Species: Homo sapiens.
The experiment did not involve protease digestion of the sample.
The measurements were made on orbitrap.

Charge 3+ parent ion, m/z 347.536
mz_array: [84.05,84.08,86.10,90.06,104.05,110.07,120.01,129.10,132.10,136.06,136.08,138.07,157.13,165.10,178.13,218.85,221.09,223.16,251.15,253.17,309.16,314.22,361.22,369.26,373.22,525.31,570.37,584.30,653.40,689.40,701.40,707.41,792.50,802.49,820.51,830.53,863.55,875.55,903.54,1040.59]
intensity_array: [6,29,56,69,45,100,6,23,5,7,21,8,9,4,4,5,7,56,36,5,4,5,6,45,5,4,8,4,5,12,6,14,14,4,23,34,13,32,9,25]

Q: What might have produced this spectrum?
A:
#1 HIKEKALMA (0.99)

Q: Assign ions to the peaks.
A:
84.05	imm. E-H2O
84.08	imm. K-NH3
86.10	imm. L/I
90.06	y1+
104.05	imm. M
110.07	imm. H
221.09	y2+
223.16	a2+
251.15	b2+
689.40	b6-H2O+
707.41	b6+
802.49	b7-H2O+
820.51	b7+
903.54	y8+
1040.59	prec+

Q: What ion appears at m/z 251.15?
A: m/z: 251.15 | Ion: b2+ | Description: the first 2 residues (HI), charge 1+

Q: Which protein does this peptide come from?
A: Armadillo repeat-containing X-linked protein 2 (ARMCX2, Q7L311), residues 443 to 451.

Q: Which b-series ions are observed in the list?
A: b2, b6 and b7.

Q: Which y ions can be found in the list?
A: y1, y2 and y8.